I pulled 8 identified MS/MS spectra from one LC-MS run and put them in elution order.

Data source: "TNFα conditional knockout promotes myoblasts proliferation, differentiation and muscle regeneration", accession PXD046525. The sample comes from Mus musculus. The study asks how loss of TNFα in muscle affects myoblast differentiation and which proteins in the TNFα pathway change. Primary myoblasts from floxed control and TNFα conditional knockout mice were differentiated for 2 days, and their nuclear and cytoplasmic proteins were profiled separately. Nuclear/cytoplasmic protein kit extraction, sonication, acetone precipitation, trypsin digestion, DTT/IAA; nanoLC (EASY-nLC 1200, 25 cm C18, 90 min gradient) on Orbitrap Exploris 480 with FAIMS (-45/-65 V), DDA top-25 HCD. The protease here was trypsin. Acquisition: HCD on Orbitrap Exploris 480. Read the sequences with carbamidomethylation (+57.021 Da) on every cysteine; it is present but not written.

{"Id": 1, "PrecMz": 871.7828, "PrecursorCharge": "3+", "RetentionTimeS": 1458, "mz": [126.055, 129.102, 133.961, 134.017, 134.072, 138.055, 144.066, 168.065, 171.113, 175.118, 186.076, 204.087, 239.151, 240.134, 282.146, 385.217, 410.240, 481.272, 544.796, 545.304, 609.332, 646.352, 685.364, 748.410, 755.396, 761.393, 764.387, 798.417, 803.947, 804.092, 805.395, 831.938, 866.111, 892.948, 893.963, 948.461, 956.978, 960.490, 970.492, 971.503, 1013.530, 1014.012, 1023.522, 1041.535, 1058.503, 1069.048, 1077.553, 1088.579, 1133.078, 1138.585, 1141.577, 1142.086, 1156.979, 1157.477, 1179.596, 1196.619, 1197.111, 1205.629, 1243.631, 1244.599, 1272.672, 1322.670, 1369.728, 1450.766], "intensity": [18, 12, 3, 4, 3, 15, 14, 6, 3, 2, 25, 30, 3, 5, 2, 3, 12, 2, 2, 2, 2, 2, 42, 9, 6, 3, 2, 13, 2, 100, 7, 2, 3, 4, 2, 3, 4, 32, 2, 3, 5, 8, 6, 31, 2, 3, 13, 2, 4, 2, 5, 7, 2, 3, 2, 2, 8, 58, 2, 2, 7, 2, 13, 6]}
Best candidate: KQQLQEQSAPPSKPDGQLQFR, carrying O-linked sugar of composition HexNAc1 (+203.079 Da) at an undetermined site
Assignment confidence: 90%
Peak assignments: y1 +R 175.118; y6 748.410; y8 +PD 960.490; y9 +K 1088.579; y9(2+) 544.796; y11 +PS 1272.672; y12 +P 1369.728; y12(2+) 685.364; y16(2+) 892.948; y17(2+) +Q 956.978; y18(2+) +L 1013.530; y19(2+) +Q 1077.553; y20(2+) +Q 1141.577; y20(3+) 761.393; b3 +KQQ 385.217; b6 +LQE 755.396; b8 +QS 970.492; b9 +A 1041.535; b10 +P 1138.585; b12 +PS 1322.670; b13 +K 1450.766; b15(2+) +PD 831.938; y17-17(2+) 948.461; y19-17(2+) 1069.048; y20-17(2+) 1133.078; b2-18 239.151; b2-17 240.134; b4-17 481.272; b5-17 609.332; b9-18 1023.522; oxonium HexNAc fragment 138.055; oxonium HexNAc fragment 144.066; oxonium HexNAc-2H2O 168.065; oxonium HexNAc-H2O 186.076; oxonium HexNAc 204.087; Y0(3+) 804.092; Y0(2+) 1205.629; internal PPS 282.146; internal PPSK 410.240; b8 iso1 971.503; y20(2+) iso1 1142.086

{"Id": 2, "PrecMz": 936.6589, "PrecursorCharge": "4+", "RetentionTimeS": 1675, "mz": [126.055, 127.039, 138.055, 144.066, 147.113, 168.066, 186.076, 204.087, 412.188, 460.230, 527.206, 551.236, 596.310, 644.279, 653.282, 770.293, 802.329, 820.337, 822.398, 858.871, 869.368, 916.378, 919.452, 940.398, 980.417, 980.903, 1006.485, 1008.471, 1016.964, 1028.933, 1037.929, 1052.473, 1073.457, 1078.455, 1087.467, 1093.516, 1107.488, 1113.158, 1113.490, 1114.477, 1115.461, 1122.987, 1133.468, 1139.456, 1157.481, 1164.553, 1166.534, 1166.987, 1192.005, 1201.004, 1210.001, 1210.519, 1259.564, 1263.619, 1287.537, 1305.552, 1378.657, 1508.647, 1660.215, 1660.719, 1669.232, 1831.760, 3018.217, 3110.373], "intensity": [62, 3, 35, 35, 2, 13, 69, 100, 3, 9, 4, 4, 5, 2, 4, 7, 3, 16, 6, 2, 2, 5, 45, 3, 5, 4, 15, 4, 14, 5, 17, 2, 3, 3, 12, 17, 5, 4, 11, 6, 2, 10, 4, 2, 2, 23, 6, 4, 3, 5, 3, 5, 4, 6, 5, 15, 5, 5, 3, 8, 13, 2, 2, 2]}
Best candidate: EFHHGPDPTDTAPGEQDQDVASSPPESSFQK plus O-linked sugar of composition HexNAc2 (+406.159 Da), site not determined
Assignment confidence: 90%
Peak assignments: y1 +K 147.113; y5 596.310; y7 +PE 822.398; y8 +P 919.452; y8(2+) 460.230; y9 +S 1006.485; y10 +S 1093.516; y11 +A 1164.553; y12 +V 1263.619; y13 +D 1378.657; y19(2+) 1016.964; y20(2+) +A 1052.473; y24(2+) 1259.564; b4 551.236; b7 +GPD 820.337; b10 +PTD 1133.468; b12 +TA 1305.552; b12(2+) 653.282; b16(2+) 858.871; b17 +D 1831.760; b17(2+) 916.378; b18(2+) +Q 980.417; b19(2+) +D 1037.929; b20(2+) +V 1087.467; b21(2+) +A 1122.987; b23(2+) +SS 1210.001; b7-18 802.329; b10-18 1115.461; b12-18 1287.537; b12-18(2+) 644.279; b19-18(2+) 1028.933; b20-18(2+) 1078.455; b21-17(2+) 1114.477; b22-18(2+) 1157.481; b23-18(2+) 1201.004; oxonium HexNAc fragment 138.055; oxonium HexNAc fragment 144.066; oxonium HexNAc-2H2O 168.066; oxonium HexNAc-H2O 186.076; oxonium HexNAc 204.087; Y0(3+) 1113.158; Y0(2+) 1669.232; Y0(3+) iso1 1113.490

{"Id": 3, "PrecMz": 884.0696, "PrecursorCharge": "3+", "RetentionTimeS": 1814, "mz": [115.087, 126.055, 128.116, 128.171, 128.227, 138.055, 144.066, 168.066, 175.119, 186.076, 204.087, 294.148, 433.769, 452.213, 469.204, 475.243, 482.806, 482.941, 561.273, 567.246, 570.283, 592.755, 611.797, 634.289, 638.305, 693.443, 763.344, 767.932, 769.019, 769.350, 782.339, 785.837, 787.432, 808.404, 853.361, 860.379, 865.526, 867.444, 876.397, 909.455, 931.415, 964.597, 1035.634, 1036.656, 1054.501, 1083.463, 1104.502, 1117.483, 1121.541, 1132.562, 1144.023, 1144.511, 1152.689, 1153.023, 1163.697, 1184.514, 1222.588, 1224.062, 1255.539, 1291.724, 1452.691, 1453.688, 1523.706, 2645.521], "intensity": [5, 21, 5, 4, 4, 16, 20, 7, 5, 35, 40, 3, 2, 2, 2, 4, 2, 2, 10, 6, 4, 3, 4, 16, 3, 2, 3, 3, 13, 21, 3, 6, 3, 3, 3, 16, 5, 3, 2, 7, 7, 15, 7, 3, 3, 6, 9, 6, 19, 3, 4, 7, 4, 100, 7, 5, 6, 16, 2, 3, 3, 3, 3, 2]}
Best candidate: AAPPQEDSQATETPDTGLYYHR + O-linked sugar of composition HexNAc1 (+203.079 Da) (site open)
Assignment confidence: 90%
Peak assignments: y1 +R 175.119; y3 +YH 475.243; y4 +Y 638.305; y6 +GL 808.404; y7 +T 909.455; y9 +PD 1121.541; y9(2+) 561.273; y10 +T 1222.588; y10(2+) 611.797; y12 +TE 1452.691; y13 +A 1523.706; y19(2+) 1104.502; y20(2+) +P 1153.023; y20(3+) 769.019; y20-18(2+) 1144.023; y20-17(2+) 1144.511; a2 115.087; oxonium HexNAc fragment 138.055; oxonium HexNAc fragment 144.066; oxonium HexNAc-2H2O 168.066; oxonium HexNAc-H2O 186.076; oxonium HexNAc 204.087; Y0(2+) 1224.062; internal PPQE 452.213; y20(3+) iso1 769.350; y12 iso1 1453.688

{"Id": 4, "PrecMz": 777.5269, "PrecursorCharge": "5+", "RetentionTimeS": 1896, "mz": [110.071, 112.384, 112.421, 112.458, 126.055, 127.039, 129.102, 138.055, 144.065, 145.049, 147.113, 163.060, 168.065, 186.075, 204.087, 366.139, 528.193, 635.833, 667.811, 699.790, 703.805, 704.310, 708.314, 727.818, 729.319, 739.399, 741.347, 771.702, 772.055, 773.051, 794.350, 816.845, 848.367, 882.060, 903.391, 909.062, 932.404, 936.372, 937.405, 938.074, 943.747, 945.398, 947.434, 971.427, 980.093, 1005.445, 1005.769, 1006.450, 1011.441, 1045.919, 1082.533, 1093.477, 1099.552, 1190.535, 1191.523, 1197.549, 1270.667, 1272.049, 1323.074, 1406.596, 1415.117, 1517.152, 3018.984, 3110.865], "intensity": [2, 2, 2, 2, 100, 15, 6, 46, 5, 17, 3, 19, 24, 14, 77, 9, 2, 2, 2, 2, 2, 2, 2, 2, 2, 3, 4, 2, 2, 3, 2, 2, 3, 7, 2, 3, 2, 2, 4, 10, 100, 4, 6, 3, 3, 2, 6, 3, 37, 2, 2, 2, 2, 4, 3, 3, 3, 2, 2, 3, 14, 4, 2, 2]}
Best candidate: N(+1054.37)ATYGHYEPGEEFHDVEDAETYKK
Assignment confidence: 90%
Peak assignments: y1 +K 147.113; y6 739.399; y9 +VED 1082.533; y10 +D 1197.549; y11(2+) +H 667.811; y12(2+) +F 741.347; y16(2+) 947.434; y18(2+) +YE 1093.477; y18(3+) 729.319; y20(2+) +GH 1190.535; y21(2+) +Y 1272.049; y21(3+) 848.367; y22(3+) +T 882.060; b8 936.372; b14(2+) 816.845; b18(2+) 1045.919; y1-18 129.102; oxonium HexNAc fragment 138.055; oxonium HexNAc fragment 144.065; oxonium HexNAc-2H2O 168.065; oxonium HexNAc-H2O 186.075; oxonium HexNAc 204.087; oxonium HexHexNAc 366.139; oxonium Hex2HexNAc 528.193; Y0(3+) 943.747; Y1(3+) 1011.441; Y0(2+) 1415.117; imm. H 110.071

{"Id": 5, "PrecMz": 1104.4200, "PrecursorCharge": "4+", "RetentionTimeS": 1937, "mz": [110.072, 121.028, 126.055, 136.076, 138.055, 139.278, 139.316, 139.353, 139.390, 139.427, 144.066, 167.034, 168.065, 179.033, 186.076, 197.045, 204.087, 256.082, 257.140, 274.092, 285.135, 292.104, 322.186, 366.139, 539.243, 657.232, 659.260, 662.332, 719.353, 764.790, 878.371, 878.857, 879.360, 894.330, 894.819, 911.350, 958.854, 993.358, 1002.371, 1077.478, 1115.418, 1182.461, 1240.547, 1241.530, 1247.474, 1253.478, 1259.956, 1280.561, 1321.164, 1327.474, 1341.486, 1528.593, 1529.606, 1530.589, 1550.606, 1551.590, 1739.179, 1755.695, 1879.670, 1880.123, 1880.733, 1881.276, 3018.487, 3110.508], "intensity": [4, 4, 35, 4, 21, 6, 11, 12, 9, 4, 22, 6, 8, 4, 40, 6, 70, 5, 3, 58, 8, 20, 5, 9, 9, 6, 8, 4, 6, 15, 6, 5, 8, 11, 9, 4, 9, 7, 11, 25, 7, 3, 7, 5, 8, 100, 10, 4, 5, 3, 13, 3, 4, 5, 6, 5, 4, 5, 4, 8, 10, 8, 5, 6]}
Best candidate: HFVCDHDRDCADGSDESPECEYPTCGPNEFR plus O-linked sugar of composition HexNAc1Hex1NeuAc1 (+656.228 Da), site not determined
Assignment confidence: 90%
Peak assignments: y2 +FR 322.186; y5 +PNE 662.332; y6 +G 719.353; y9 +PTC 1077.478; y9(2+) 539.243; y10 +Y 1240.547; y12 +CE 1529.606; y14 +PE 1755.695; y14(2+) 878.371; y26(2+) 1550.606; b2 +HF 285.135; b5 +VCD 659.260; b7 +HD 911.350; b9 +RD 1182.461; b12 +CAD 1528.593; b12(2+) 764.790; b15(2+) +GSD 894.330; b16(2+) +E 958.854; b17(2+) +S 1002.371; b19(2+) +PE 1115.418; b21(2+) +CE 1259.956; b22(2+) +Y 1341.486; b17-18(2+) 993.358; a2 257.140; oxonium HexNAc fragment 138.055; oxonium HexNAc fragment 144.066; oxonium HexNAc-2H2O 168.065; oxonium HexNAc-H2O 186.076; oxonium HexNAc 204.087; oxonium NeuAc-H2O 274.092; oxonium NeuAc 292.104; oxonium HexHexNAc 366.139; oxonium HexHexNAcNeuAc 657.232; Y0(3+) 1253.478; Y1(3+) 1321.164; imm. H 110.072; imm. Y 136.076

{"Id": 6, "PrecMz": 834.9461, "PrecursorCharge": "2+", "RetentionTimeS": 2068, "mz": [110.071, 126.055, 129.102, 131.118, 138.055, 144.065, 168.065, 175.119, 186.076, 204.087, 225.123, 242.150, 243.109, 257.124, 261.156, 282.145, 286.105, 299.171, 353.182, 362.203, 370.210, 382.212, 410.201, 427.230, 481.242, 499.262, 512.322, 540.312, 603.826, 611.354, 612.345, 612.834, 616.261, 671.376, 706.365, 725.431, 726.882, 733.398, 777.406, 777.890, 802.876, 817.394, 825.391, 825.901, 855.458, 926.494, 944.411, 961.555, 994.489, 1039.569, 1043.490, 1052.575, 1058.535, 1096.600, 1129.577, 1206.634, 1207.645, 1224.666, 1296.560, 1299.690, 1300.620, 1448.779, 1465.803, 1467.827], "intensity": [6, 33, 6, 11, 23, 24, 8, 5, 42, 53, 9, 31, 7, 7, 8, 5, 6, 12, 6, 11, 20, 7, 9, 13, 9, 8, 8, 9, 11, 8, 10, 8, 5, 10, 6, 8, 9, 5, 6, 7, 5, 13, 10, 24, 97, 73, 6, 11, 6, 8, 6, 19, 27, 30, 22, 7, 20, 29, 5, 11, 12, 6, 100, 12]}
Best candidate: LQQGIAPS(+203.08)GPAGELK
Assignment confidence: 90%
Peak assignments: y7 671.376; y9 +PS 855.458; y10 +A 926.494; y11 +I 1039.569; y12 +G 1096.600; y13 +Q 1224.666; y13(2+) 612.834; b2 +LQ 242.150; b3 +Q 370.210; b4 +G 427.230; b5 +I 540.312; b6 +A 611.354; b13 1206.634; y1-18 129.102; y13-17 1207.645; y13-18(2+) 603.826; b2-17 225.123; b3-17 353.182; b4-17 410.201; a5 512.322; oxonium HexNAc fragment 138.055; oxonium HexNAc fragment 144.065; oxonium HexNAc-2H2O 168.065; oxonium HexNAc-H2O 186.076; oxonium HexNAc 204.087; Y0(2+) 733.398; Y0 1465.803; internal QQ 257.124; internal QGI 299.171

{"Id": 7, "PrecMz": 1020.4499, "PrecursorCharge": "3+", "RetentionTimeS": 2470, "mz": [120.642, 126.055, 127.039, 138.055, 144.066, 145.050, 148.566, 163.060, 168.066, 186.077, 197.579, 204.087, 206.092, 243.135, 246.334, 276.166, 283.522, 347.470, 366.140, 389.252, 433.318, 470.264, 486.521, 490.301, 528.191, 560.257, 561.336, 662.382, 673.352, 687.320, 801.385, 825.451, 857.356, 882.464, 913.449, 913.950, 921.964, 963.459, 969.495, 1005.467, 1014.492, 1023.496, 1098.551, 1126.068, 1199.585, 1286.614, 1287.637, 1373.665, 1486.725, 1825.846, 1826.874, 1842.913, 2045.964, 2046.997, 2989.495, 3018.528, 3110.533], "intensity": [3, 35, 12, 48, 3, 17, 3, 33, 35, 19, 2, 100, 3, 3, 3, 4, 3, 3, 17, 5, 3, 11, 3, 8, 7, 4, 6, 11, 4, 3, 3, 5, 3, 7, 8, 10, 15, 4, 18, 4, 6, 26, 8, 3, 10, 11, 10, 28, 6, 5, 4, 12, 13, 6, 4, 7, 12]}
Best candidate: LEN(+1216.42)LSSTESGYTATLTR
Assignment confidence: 90%
Peak assignments: y2 +TR 276.166; y3 +L 389.252; y4 +T 490.301; y5 +A 561.336; y6 +T 662.382; y7 +Y 825.451; y8 +G 882.464; y9 +S 969.495; y10 +E 1098.551; y11 +T 1199.585; y12 +S 1286.614; y13 +S 1373.665; y13(2+) 687.320; y14 +L 1486.725; b2 +LE 243.135; b4 +NL 470.264; oxonium HexNAc fragment 138.055; oxonium HexNAc fragment 144.066; oxonium HexNAc-2H2O 168.066; oxonium HexNAc-H2O 186.077; oxonium HexNAc 204.087; oxonium HexHexNAc 366.140; oxonium Hex2HexNAc 528.191; Y0(2+) 921.964; Y1(2+) 1023.496; Y0 1842.913; Y1 2045.964

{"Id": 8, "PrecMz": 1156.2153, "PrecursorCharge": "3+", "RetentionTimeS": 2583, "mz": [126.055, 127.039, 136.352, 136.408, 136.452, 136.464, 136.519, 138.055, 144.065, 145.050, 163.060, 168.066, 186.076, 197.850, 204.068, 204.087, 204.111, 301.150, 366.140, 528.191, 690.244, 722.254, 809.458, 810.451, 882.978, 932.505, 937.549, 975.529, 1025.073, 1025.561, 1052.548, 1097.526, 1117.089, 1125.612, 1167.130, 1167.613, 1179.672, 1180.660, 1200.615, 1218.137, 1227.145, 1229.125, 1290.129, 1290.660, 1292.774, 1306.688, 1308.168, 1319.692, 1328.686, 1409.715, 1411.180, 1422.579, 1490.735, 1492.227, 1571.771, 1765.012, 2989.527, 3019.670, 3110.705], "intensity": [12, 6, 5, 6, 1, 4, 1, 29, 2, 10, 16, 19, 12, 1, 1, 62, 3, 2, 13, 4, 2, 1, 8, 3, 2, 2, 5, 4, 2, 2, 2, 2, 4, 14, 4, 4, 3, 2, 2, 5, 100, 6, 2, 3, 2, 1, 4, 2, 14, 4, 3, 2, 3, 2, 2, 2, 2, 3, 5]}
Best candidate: SN(+1216.42)VSVEENVILEKPSHVELK
Assignment confidence: 90%
Peak assignments: y7 809.458; y8 +K 937.549; y10 +LE 1179.672; y11 +I 1292.774; y17(2+) 975.529; y18(2+) +V 1025.073; b3 +SNV 301.150; b19(2+) 1052.548; oxonium HexNAc fragment 138.055; oxonium HexNAc fragment 144.065; oxonium HexNAc-2H2O 168.066; oxonium HexNAc-H2O 186.076; oxonium HexNAc 204.087; oxonium HexHexNAc 366.140; oxonium Hex2HexNAc 528.191; Y0(2+) 1125.612; Y1(2+) 1227.145; Y2(2+) 1328.686; Y3(2+) 1409.715; Y4(2+) 1490.735; Y5(2+) 1571.771